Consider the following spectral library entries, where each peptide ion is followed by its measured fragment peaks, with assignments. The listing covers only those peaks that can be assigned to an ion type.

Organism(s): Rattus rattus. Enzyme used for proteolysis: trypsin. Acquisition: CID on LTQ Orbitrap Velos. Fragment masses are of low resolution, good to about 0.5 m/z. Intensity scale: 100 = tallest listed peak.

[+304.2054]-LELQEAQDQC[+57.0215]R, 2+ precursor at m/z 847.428
463.31 = 100 y3
1147.64 = 97 y9
777.45 = 93 y6
1276.66 = 92 y10
547.40 = 91 b2
418.44 = 72 b1
1231.77 = 69 b8
917.66 = 59 b5
1277.67 = 54 y10 13C
660.55 = 51 b3
906.55 = 49 y7
1034.58 = 46 y8
788.70 = 46 b4
1148.63 = 44 y9 13C
1017.54 = 38 y8-NH3
778.47 = 34 y6 13C
1232.79 = 33 b8 13C
706.28 = 31 y5
988.73 = 29 b6
578.30 = 23 y4
1258.68 = 20 y10-H2O
789.63 = 18 b4 13C
464.27 = 17 y3 13C
989.75 = 17 b6 13C
918.72 = 17 b5 13C
548.42 = 17 b2 13C
1016.58 = 16 y8-H2O
1018.50 = 16 y8-NH3 13C
889.64 = 16 a5
907.58 = 16 y7 13C
661.52 = 16 b3 13C
1035.55 = 16 y8 13C
1116.75 = 15 b7
519.38 = 15 a2
445.35 = 14 y3-H2O
888.45 = 12 y7-H2O
How sure: 0.99

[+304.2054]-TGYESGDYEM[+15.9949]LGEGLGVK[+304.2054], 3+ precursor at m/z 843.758
607.48 = 100 y3
905.72 = 55 b14++
451.40 = 54 y1
777.59 = 41 y5
1040.30 = 39 b17++
990.77 = 39 b16++
962.29 = 33 b15++
727.58 = 28 b10++
608.46 = 28 y3 13C
550.39 = 27 y2
784.11 = 23 b11++
812.72 = 22 b12++
877.29 = 19 b13++
963.70 = 19 y7
755.48 = 18 b4
1177.53 = 16 b8
1566.63 = 14 b11
778.57 = 14 y5 13C
720.61 = 13 y4
1014.61 = 13 b7
452.40 = 12 y1 13C
1453.61 = 12 b10
718.56 = 12 b10-H2O++
1306.58 = 11 b9
775.10 = 11 b11-H2O++
1567.59 = 10 b11 13C
1178.54 = 10 b8 13C
1454.60 = 10 b10 13C
964.71 = 9 y7 13C
952.90 = 8 y15++ or b15-H2O++
1307.57 = 8 b9 13C
406.33 = 8 b1
551.46 = 8 y2 13C
626.44 = 7 b3
756.49 = 7 b4 13C
1015.54 = 6 b7 13C
How sure: 0.99

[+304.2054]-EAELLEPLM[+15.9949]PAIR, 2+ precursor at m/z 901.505
989.59 = 100 b6
860.68 = 74 b5
813.55 = 66 y7
634.37 = 54 b3
747.50 = 47 b4
434.32 = 36 b1
990.58 = 34 b6 13C
942.56 = 29 y8
1055.65 = 26 y9
1368.74 = 23 y12
814.53 = 23 y7 13C
505.30 = 21 b2
1168.67 = 20 y10
861.60 = 19 b5 13C
456.36 = 15 y4
748.54 = 14 b4 13C
943.57 = 13 y8 13C
1369.74 = 13 y12 13C
1056.66 = 12 y9 13C
1169.69 = 10 y10 13C
1199.71 = 9 b8
635.40 = 9 b3 13C
How sure: 0.99

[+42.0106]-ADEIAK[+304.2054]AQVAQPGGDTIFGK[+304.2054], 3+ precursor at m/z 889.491
1195.67 = 100 y9
637.07 = 69 b9++
655.44 = 57 y3
598.50 = 54 y9++
1196.63 = 50 y9 13C
1471.77 = 45 b11
1472.75 = 28 b11 13C
997.81 = 24 b17-H2O++
974.61 = 20 b6
1173.55 = 18 b8
508.35 = 17 y2
672.62 = 15 b10++
1045.60 = 15 b7
1272.68 = 14 b9
1343.69 = 13 b10
523.35 = 12 b7++
656.45 = 12 y3 13C
736.65 = 11 b11++
768.52 = 10 y4
471.20 = 10 b4
487.69 = 9 b6++
1177.67 = 9 y9-H2O
1394.71 = 9 y11
587.36 = 9 b8++
358.17 = 8 b3
975.61 = 8 b6 13C
1174.71 = 8 b8 13C
653.54 = 8 y10-H2O++
542.23 = 8 b5
1046.62 = 8 b7 13C
1080.32 = 7 b18++
1344.74 = 7 b10 13C
1273.69 = 6 b9 13C
1323.73 = 6 y10
662.60 = 6 y10++
451.36 = 6 y1
1395.72 = 5 y11 13C
984.56 = 5 y6
1178.75 = 4 y9-H2O 13C
949.93 = 4 b16++
1041.59 = 4 y7
How sure: 0.99